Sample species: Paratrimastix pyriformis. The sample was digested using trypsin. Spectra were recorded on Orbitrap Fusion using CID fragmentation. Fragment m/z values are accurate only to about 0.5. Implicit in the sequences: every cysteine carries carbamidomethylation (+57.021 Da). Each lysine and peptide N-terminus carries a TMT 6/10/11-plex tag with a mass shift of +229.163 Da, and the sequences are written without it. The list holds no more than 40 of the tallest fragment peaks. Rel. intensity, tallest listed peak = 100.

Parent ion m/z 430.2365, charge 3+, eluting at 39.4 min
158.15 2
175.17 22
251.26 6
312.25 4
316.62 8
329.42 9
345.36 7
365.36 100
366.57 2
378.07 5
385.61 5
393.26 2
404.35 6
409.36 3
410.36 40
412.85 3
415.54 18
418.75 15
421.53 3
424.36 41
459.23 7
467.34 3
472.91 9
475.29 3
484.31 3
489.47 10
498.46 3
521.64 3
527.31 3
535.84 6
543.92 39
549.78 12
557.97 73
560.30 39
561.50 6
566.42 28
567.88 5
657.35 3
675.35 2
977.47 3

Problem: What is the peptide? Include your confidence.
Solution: DRIDTFHR
Estimated confidence: 99%
Not ruled out: none found

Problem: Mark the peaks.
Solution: 158.15: y1-NH3+, 175.17: y1+, 251.26: b2++, 312.25: y2+, 329.42: y5-H2O++, 345.36: b1+, 365.36: b4++, 415.54: b5++, 424.36: p-H2O+++, 459.23: y3+, 472.91: y7++, 484.31: b2-NH3+, 489.47: b6++, 549.78: b7-NH3++, 557.97: b7++, 560.30: y4+, 657.35: y5-H2O+, 675.35: y5+, 977.47: b6+

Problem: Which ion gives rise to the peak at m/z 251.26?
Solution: Ion b2++ is the peak at m/z 251.26: the first 2 residues (DR), charge 2+.

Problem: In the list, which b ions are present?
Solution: b1, b2, b4, b5, b6 and b7.

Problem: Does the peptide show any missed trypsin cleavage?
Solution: 1, C-terminal to R2.